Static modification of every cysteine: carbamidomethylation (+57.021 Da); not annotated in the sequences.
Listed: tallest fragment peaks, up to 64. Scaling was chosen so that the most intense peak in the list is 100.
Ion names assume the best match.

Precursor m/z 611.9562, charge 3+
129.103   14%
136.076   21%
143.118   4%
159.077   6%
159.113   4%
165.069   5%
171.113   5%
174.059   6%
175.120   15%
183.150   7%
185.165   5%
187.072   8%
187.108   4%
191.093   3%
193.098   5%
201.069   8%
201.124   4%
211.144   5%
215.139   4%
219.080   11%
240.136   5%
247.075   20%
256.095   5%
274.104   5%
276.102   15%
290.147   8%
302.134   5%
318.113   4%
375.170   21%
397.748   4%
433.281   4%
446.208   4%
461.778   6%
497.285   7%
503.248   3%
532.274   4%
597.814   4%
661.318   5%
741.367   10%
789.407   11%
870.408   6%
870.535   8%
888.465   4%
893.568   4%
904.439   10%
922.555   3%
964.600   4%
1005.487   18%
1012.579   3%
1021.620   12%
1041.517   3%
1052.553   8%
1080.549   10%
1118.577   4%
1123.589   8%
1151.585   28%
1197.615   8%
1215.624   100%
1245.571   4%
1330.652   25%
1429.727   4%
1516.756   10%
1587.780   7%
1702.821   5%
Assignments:
int(AS)	159.077
int(SV-28)	159.113
y1	175.120
int(PL-28)	183.150
int(DA)	187.072
int(SV)	187.108
int(PL)	211.144
int(LT)	215.139
a2	219.080
b2	247.075
int(DAS-18)	256.095
int(DAS)	274.104
y2	290.147
int(SVD)	302.134
b3	318.113
y8(2+)	503.248
y4	532.274
y5	661.318
y6	789.407
y7	904.439
y8	1005.487
y9	1118.577
y10-18	1197.615
y10	1215.624
y11	1330.652
y12	1429.727
y13	1516.756
y14	1587.780
y15	1702.821
Matches:
- MDASVDPLTDKEIEDR 99%
Mods: none
Monoisotopic mass: 1832.8462 Da
Precursor error: +0.3 ppm
Share of listed intensity explained: 55%
Bonds covered: 14 of 15
Protein: Putative pterin-4-alpha-carbinolamine dehydratase (phhB, A0ABY3YV06)
Position in protein: 1-16
Organism: Streptomyces rimosus

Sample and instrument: This one is from Streptomyces rimosus subsp. rimosus. Recorded for this sample: material: cells. Digestion was done with trypsin. MS used: Q Exactive HF. Peaks come from MaxQuant's processed lists, in which most multiply charged fragments are given as 1+.